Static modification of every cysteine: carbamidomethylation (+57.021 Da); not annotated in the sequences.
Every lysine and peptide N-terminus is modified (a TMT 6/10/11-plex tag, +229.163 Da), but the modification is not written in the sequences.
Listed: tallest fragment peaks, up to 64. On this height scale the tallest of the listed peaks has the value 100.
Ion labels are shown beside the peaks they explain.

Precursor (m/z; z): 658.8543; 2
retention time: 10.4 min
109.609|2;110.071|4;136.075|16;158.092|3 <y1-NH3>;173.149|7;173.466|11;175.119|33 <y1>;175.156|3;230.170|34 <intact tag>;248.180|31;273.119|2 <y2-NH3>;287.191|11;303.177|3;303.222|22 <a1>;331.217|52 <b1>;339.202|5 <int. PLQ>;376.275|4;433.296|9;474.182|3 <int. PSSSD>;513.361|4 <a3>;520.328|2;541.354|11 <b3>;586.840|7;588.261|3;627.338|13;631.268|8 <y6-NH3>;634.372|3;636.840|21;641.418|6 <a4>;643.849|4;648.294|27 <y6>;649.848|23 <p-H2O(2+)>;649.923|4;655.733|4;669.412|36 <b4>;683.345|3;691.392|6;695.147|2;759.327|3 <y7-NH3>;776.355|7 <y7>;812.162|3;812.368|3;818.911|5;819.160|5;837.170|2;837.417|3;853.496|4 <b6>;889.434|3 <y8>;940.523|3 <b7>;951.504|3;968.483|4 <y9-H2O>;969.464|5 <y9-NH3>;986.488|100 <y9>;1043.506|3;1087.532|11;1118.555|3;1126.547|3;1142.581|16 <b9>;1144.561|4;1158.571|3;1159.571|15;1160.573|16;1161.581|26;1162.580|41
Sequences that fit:
* TPLQPSSSDR [0.99]
Chemical formula: C52[13C]4H94N15[15N]O20; Calculated monoisotopic mass: 1315.6935 Da; Precursor error: +0.4 ppm; Bonds covered: 7 of 9; Protein match: Proline dehydrogenase (CTHT_0074640, G0SI62); Precursor neutral mass: 1315.694 Da

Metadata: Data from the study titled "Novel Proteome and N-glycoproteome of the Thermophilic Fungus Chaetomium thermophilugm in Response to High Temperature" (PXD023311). The origin of the sample is Thermochaetoides thermophila. Sample conditions: strain: CGMCC 3.17990; material: mycelium; medium: CCM medium; time: 3 days growth; temperature: 30, 50 and 55 °C mixed in one TMT set; fraction: 1. Cleavage enzyme: trypsin. Peptides were fragmented with HCD and the spectra were recorded on Q Exactive Plus.